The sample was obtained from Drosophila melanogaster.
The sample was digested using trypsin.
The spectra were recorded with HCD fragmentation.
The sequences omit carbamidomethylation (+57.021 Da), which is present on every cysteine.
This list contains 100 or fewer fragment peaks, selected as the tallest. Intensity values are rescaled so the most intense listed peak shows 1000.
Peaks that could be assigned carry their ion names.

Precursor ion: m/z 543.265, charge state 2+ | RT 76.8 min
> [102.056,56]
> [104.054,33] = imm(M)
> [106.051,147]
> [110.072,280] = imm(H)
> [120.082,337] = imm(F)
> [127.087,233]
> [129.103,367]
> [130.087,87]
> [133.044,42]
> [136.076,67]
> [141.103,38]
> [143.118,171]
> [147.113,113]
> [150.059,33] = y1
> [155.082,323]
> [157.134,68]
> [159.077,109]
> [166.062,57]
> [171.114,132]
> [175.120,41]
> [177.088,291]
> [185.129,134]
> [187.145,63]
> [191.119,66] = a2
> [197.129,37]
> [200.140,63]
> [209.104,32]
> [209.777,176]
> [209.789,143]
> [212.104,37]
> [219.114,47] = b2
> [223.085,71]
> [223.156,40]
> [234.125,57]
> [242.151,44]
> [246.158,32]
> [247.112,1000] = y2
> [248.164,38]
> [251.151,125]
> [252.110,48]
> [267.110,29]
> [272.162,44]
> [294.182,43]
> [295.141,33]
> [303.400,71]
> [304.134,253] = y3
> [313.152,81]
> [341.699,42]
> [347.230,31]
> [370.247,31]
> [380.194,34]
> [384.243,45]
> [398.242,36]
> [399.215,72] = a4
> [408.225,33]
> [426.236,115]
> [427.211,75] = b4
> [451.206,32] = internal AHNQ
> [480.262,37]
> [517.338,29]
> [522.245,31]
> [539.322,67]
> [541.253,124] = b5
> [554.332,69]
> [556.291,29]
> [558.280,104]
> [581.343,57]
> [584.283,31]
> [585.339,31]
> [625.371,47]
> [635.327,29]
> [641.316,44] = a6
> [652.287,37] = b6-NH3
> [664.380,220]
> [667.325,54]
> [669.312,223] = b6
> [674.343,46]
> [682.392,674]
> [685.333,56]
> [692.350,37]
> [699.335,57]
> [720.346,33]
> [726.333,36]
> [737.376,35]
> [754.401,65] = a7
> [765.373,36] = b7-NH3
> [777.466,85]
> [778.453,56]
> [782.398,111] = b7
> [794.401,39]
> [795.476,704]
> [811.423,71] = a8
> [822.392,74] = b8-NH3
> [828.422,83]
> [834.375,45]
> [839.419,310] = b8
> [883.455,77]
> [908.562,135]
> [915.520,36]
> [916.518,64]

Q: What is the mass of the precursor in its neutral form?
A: 1084.515 Da. Working: subtract the proton mass 1.00728 from the m/z, then multiply by 2.

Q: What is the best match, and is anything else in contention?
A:
  FAAHNQLGPM (0.99)

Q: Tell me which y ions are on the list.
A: y1, y2 and y3.